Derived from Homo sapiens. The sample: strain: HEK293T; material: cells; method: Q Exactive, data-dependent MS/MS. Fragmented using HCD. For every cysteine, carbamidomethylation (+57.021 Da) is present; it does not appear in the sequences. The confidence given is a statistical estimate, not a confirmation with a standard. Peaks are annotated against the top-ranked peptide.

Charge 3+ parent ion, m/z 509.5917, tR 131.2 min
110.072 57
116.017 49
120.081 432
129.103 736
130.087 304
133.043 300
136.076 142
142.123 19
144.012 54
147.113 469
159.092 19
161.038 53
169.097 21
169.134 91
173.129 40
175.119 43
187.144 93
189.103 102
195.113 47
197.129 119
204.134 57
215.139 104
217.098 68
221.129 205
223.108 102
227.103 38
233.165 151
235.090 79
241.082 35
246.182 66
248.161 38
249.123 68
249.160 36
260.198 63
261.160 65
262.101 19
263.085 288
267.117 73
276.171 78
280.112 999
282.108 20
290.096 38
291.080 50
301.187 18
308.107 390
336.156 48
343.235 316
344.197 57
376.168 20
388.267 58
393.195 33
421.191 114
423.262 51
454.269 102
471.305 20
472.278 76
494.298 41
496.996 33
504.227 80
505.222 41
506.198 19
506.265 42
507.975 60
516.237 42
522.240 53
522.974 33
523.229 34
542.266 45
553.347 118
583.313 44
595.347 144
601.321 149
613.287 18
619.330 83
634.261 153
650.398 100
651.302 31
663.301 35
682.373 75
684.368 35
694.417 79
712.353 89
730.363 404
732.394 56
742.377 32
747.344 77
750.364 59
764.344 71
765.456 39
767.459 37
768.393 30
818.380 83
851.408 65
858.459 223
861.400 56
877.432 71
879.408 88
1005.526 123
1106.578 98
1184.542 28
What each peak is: a2 at 280.112 | y1-H2O at 129.103 | y1 at 147.113 | Imm-F at 120.081 | y6 at 730.363 | b2 at 308.107 | y3 at 343.235 | y1-NH3 at 130.087 | a1 at 133.043 | y7 at 858.459 | TF-CO internal at 221.129 | FI-CO internal at 233.165 | y5 at 601.321 | y8 at 1005.526 | PV internal at 197.129 | b3 at 421.191 | IT internal at 215.139 | y4-H2O at 454.269 | y9 at 1106.578 | IT-CO internal at 187.144 | PV-CO internal at 169.134 | y6-H2O at 712.353 | b4-H2O at 504.227 | FK internal at 276.171 | y4 at 472.278 | TF internal at 249.123 | y2 at 246.182 | FI internal at 261.160 | b4 at 522.240 | y5-H2O at 583.313 | TFKE internal at 506.265 | b2-H2O at 290.096 | EP internal at 227.103 | a3 at 393.195 | b5-H2O at 651.302 | b9 at 1184.542
Interpretation: CFITFKEEEPVK
Reliability: confident
Modified residues: only the fixed ones | Calculated monoisotopic mass: 1525.7487 Da | Matched intensity: 64% | Backbone bonds with an ion: 10 of 11 | Protein: Heterogeneous nuclear ribonucleoprotein D0 (HNRNPD, Q14103) | Protein positions: 226-237 | Protein's organism: Homo sapiens | Observed mass: 1525.753 Da | Order not fixed by the main ion series: C1-F2